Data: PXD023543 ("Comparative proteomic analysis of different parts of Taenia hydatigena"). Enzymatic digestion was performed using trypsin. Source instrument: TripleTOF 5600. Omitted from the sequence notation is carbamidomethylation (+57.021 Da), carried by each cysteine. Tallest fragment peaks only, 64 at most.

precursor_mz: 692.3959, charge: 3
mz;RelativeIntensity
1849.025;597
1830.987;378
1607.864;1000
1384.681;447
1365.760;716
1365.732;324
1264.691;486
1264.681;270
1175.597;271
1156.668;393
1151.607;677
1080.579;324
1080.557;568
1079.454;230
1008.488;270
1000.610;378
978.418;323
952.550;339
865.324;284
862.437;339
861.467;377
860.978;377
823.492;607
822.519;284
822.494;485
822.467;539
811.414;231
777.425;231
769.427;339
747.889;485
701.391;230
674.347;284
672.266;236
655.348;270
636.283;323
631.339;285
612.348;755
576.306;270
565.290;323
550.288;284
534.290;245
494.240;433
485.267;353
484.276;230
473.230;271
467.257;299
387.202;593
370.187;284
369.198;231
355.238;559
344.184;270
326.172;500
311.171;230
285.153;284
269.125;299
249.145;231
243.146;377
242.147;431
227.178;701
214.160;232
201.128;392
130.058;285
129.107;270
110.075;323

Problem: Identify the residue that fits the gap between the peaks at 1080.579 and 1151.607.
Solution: The difference is 71.028, which corresponds to alanine (A), residue mass 71.037.

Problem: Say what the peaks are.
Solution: y(3) +PDR = 387.202, y(5) +PK = 612.348, y(7) +PL = 822.494, y(9) +EE = 1080.579, y(10) +A = 1151.607, y(10) 2+ = 576.306, y(11) +L = 1264.691, y(12) +T = 1365.732, y(13) 2+ +E = 747.889, y(14) +L = 1607.864, y(15) 2+ +L = 860.978, y(16) +Q = 1849.025, b(2) +LL = 227.178, b(3) +Q = 355.238, y(4)-H2O 2+ = 249.145, y(8)-H2O 2+ = 467.257, y(16)-H2O = 1830.987, LET-H2O internal = 326.172, LET internal = 344.184, QLLE internal = 484.276

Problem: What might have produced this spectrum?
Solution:
* LLQLLETLAEEPLPKPDR 99%

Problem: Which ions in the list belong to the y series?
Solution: y3, y5, y7, y9, y10, y11, y12, y13, y14, y15 and y16.

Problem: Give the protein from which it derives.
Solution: Alpha-actinin (TcWFU_003501, A0ABR4QG37, Taenia crassiceps), residues 55 to 72.

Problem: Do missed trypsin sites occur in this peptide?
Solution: None.

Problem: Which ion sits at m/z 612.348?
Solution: m/z 612.348 is assigned as y(5), that is, the last 5 residues (PKPDR), charge 1+.